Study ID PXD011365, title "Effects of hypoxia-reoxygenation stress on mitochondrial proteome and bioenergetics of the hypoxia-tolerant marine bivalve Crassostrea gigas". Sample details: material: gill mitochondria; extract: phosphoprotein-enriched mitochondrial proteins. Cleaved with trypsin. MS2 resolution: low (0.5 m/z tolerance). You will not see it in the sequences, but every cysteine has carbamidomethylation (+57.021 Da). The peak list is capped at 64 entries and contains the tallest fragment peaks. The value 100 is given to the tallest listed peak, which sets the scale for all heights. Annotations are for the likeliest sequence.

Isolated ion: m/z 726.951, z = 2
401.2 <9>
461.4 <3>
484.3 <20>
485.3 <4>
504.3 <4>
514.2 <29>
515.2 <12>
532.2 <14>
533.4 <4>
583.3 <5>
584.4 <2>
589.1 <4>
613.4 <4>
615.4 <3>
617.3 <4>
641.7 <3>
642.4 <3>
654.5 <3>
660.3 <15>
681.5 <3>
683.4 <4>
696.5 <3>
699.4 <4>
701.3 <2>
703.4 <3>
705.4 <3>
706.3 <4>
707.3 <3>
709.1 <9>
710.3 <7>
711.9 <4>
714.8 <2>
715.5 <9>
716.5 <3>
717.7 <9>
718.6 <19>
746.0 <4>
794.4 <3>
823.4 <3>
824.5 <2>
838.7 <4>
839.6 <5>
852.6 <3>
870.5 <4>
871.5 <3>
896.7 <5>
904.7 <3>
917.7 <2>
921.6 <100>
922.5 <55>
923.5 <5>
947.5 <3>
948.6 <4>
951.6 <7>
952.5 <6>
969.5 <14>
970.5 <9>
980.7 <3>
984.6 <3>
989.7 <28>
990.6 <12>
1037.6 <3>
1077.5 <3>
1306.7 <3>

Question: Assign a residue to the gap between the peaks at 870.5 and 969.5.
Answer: Between the peaks lies a gap of 99.0, matching valine (V), for which the residue mass is 99.1.

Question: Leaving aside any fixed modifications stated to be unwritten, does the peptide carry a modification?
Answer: Nope.

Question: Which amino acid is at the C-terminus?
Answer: Arginine (R).

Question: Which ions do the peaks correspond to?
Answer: [(921.6, "y8"), (922.5, "y8 13C"), (514.2, "b5-H2O"), (484.3, "y4"), (969.5, "b9"), (532.2, "b5"), (515.2, "b5-H2O 13C"), (717.7, "precursor-H2O²⁺"), (401.2, "b4-H2O"), (970.5, "b9 13C"), (951.6, "b9-H2O"), (583.3, "y5"), (533.4, "b5 13C"), (485.3, "y4 13C"), (504.3, "a5"), (870.5, "b8"), (696.5, "y6"), (871.5, "b8 13C"), (584.4, "y5 13C")]

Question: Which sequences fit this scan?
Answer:
  AVFTIPQLVPVIR (confident, 99%)

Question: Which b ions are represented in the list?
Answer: b5, b8 and b9.

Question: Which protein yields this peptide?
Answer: Luciferin 4-monooxygenase (A0A8W8HRT3), residues 431 to 443; it is shared, with other genes numbering 4.

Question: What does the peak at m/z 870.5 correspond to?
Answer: Peak m/z 870.5 -> b8: the first 8 residues (AVFTIPQL), charge 1+.